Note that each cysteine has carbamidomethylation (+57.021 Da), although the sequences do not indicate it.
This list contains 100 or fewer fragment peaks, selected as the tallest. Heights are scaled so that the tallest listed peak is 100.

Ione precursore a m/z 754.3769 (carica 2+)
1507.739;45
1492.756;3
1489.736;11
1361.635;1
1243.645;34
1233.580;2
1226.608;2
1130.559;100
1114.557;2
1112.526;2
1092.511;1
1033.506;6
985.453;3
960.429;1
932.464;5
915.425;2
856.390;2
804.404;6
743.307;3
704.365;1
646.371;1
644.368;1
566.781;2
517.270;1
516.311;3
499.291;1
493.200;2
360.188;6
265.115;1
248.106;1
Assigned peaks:
516.311 → y4
644.368 → y5 +Q
804.404 → y6 +C
932.464 → y7 +Q
1033.506 → y8 +T
1130.559 → y9 +P
1243.645 → y10 +L
265.115 → b2 +YT
704.365 → b6
1233.580 → b10
1361.635 → b11 +Q
499.291 → y4-NH3
915.425 → y7-NH3
1226.608 → y10-NH3
360.188 → b3-H2O
743.307 → PTQCQQ internal
Assignment: YTLPTQCQQLQK (prob. 0.99)
Theoretical neutral mass: 1506.7501 Da; Explained intensity: 69%; Cleavages seen: 9 of 11; Protein: Uncharacterized protein (PDIGIT_LOCUS2803, A0A9W4U5R6); Position in protein: 39-50; Neutral mass: 1506.739 Da

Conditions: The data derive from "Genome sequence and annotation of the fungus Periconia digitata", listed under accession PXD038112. Sample from Periconia digitata. Conditions of this sample: strain: Y3 (CNCM I-4278); material: mycelium. The digestion used trypsin. Instrument for these spectra: timsTOF Pro.